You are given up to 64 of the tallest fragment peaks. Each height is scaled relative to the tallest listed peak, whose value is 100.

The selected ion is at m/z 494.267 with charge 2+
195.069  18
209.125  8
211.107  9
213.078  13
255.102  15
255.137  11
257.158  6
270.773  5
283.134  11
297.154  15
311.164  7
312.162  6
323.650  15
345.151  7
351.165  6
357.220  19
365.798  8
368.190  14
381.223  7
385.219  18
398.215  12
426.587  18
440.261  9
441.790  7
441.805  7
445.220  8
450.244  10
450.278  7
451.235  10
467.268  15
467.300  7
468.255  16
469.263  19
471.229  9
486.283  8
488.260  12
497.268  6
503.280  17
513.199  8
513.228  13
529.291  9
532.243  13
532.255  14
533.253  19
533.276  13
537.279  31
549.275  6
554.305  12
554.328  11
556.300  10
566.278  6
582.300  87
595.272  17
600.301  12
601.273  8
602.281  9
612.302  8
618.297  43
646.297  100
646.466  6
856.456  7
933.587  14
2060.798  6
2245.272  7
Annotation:
* 646.30 = b5+
* 582.30 = b5-CH4SO+
* 357.22 = a3+
* 385.22 = b3+
* 468.26 = b4-CH4SO+
* 323.65 = b5++
* 368.19 = b3-NH3+
* 532.26 = b4+
Top hit: DRLM[+15.9949]NPLI
Chance of being right: 0.80
Other candidates: none in contention
Observed mass: 986.519 Da

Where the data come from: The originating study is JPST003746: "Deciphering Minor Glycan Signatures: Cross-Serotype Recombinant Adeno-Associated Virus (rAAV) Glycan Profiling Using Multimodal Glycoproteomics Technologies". Experimental condition: organism: adeno-associated virus (recombinant vector); material: purified recombinant AAV vector preparation. The protein sample was treated with Asp-N for digestion. Spectra were acquired on timsTOF fleX MALDI-2.